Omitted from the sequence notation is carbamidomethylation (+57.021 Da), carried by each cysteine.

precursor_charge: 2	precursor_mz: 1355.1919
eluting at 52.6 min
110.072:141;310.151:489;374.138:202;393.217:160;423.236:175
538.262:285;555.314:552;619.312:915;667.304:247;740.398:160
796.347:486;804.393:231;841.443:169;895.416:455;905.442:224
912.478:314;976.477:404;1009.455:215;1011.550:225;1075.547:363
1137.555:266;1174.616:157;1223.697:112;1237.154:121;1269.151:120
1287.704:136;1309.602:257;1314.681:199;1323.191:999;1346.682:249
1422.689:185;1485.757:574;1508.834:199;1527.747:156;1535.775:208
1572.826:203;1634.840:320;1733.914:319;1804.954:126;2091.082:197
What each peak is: 393.217 y3 +M[+15.9949]VK; 619.312 y5 +PE; 804.393 y7 +GQ; 905.442 y8 +T; 976.477 y9 +A; 1075.547 y10 +V; 1174.616 y11 +V; 1287.704 y12 +L; 1572.826 y15 +GDI; 1269.151 y23++; 310.151 b3 +TAH; 423.236 b4 +L; 538.262 b5 +D; 667.304 b6 +E; 796.347 b7 +E; 895.416 b8 +V; 1009.455 b9 +N; 1137.555 b10 +K; 1309.602 b12 +GD; 1422.689 b13 +I; 1535.775 b14 +L; 1634.840 b15 +V; 1733.914 b16 +V; 1804.954 b17 +A; 2091.082 b20 +TGQ; 555.314 y5-CH4SO; 740.398 y7-CH4SO; 841.443 y8-CH4SO; 912.478 y9-CH4SO; 1011.550 y10-CH4SO; 1223.697 y12-CH4SO; 1508.834 y15-CH4SO; 1237.154 y23-CH4SO++; 1323.191 prec-CH4SO++; 1346.682 prec-NH3++; 374.138 internal PEM[+15.9949]; 110.072 imm H
Candidate peptides:
* TAHLDEEVNKGDILVVATGQPEM[+15.9949]VK (high)
Formula: C116H193N31O41S; Theoretical neutral mass: 2708.3691 Da; Precursor mass error: +0.1 ppm; Protein match: C-1-tetrahydrofolate synthase, cytoplasmic (MTHFD1, P11586); Protein's organism: Homo sapiens; Neutral mass: 2708.369 Da

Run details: Sample origin: Homo sapiens. Conditions of this sample: material: liver tissue; method: LC-MS/MS, Q Exactive HF. Proteins were cut into peptides with trypsin. Frag. method: HCD.